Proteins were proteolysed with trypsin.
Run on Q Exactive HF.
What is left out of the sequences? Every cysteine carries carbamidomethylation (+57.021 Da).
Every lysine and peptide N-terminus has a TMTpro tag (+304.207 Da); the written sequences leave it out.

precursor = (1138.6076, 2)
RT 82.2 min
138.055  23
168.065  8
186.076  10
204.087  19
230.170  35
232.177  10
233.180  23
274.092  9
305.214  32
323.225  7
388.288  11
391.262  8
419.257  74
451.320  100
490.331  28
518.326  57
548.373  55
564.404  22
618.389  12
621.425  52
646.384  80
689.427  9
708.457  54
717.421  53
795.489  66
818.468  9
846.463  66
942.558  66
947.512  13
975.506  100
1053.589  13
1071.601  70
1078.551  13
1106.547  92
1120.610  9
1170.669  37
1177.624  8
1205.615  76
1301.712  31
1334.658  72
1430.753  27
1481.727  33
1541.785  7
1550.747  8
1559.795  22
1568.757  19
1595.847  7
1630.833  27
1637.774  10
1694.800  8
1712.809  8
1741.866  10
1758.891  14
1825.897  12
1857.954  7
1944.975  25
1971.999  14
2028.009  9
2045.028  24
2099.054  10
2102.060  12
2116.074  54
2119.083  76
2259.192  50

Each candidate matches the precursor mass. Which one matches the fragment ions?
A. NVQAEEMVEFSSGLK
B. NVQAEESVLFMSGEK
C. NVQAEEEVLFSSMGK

The peptide is NVQAEEMVEFSSGLK (A).

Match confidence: near certain
Matched peaks:
y1 451.320
y2 564.404
y3 621.425
y4 708.457
y5 795.489
y6 942.558
y7 1071.601
y8 1170.669
y9 1301.712
y10 1430.753
y11 1559.795
y12 1630.833
y13 1758.891
y14 1857.954
b1 419.257
b2 518.326
b3 646.384
b4 717.421
b5 846.463
b6 975.506
b7 1106.547
b8 1205.615
b9 1334.658
b10 1481.727
b11 1568.757
b13 1712.809
b14 1825.897
y7-H2O 1053.589
y11-H2O 1541.785
y13-NH3 1741.866
b11-H2O 1550.747
b12-H2O 1637.774
b13-H2O 1694.800
a1 391.262
a2 490.331
a3 618.389
a4 689.427
a5 818.468
a6 947.512
a7 1078.551
a8 1177.624
whole tag 305.214